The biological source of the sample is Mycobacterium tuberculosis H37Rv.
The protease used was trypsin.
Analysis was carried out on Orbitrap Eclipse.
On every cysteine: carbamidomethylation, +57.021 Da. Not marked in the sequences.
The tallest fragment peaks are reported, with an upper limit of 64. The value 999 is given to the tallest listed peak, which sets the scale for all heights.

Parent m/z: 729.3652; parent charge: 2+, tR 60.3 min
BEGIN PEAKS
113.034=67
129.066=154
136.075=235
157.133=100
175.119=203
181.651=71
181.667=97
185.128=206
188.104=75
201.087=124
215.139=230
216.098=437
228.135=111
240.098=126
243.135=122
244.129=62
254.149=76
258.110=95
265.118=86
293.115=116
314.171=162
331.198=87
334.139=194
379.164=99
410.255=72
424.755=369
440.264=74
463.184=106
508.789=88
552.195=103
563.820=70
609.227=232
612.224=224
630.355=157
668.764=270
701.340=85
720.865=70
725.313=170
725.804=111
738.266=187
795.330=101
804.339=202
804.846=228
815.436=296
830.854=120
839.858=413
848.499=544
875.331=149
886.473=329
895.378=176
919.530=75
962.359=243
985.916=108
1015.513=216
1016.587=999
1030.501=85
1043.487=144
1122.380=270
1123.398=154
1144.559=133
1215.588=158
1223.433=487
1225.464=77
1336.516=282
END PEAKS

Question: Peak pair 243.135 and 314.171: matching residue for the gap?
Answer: Subtraction gives 71.036, which matches the residue mass of alanine (A) (71.037).

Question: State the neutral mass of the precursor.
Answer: M = (m/z − 1.00728) × 2 = 1456.716 Da.

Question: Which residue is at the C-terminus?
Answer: R, arginine.

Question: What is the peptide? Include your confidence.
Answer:
  ELAEEAGQAEAIAR (secure)

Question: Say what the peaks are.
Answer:
y1: 175.12
a2: 215.14
b2: 243.14
b3: 314.17
y6: 630.36
y8: 815.44
y9: 886.47
y10: 1015.51
y11: 1144.56
y12: 1215.59

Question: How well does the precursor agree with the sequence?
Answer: The error is 0.0 ppm, given a calculated m/z of 729.3652.

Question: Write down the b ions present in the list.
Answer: b2 and b3.

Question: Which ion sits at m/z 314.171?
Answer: m/z 314.171, ion b3, the first 3 residues (ELA), charge 1+.

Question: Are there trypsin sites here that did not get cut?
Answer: None present.